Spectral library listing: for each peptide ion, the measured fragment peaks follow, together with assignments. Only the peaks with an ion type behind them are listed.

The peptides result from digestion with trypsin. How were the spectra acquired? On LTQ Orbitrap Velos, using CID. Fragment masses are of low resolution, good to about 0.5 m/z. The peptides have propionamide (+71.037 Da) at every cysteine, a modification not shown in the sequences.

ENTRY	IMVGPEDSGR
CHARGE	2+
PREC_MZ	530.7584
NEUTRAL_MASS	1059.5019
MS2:
(175.1, 2) = y1
(217.1, 21) = a2
(245.1, 32) = b2
(319.2, 3) = y3
(330.7, 13) = y6 2+
(344.2, 11) = b3
(359.3, 2) = y7 2+
(373.3, 3) = a4
(401.2, 21) = b4
(402.2, 7) = b4 M+1
(408.7, 79) = y8 2+
(416.3, 3) = y4-H2O
(434.2, 3) = y4
(474.1, 10) = y9 2+
(498.4, 8) = b5
(521.4, 76) = parent-H2O 2+
(660.3, 34) = y6
(661.4, 5) = y6 M+1
(717.3, 85) = y7
(718.3, 12) = y7 M+1
(742.4, 3) = b7
(816.4, 100) = y8
(817.4, 17) = y8 M+1
(947.4, 4) = y9
END
Probability: 99%